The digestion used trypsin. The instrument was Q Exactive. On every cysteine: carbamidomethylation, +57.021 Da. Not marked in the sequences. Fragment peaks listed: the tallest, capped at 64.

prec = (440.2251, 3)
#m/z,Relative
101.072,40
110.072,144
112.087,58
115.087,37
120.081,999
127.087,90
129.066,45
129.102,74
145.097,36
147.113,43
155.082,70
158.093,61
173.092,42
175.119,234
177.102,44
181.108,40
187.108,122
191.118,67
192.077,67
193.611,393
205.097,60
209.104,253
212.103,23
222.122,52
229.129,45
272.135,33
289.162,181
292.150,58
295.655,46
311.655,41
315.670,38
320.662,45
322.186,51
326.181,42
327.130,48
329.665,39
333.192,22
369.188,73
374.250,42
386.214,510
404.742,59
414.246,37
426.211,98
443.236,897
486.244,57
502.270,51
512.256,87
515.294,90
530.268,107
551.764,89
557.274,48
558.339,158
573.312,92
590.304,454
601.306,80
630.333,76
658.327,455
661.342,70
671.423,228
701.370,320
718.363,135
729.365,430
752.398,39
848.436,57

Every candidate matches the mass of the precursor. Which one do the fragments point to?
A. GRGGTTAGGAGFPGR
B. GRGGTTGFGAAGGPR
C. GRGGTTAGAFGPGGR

Answer: C
Ion types: b and y; matched: 7 for A, 5 for B and 15 for C.

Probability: 99%
Fragment matches: internal-AG-CO 101.07, R-NH3 immonium 112.09, F immonium 120.08, internal-GP-CO 127.09, internal-AG 129.07, internal-TA-CO 145.10, internal-GP 155.08, y1-NH3 158.09, internal-TA 173.09, y1 175.12, internal-FG-CO 177.10, y4^2+ 193.61, internal-FG 205.10, internal-GPG 212.10, y5^2+ 222.12, y3-NH3 272.14, y3 289.16, b7-H2O^2+ 292.15, y6^2+ 295.66, b8-H2O^2+ 320.66, b8^2+ 329.67, y4-NH3 369.19, y4 386.21, y5-NH3 426.21, y5 443.24, a6 502.27, b6-H2O 512.26, b6 530.27, a7 573.31, y6 590.30, b7 601.31, a8 630.33, b8 658.33, y7 661.34, a9 701.37, y8 718.36, b9 729.37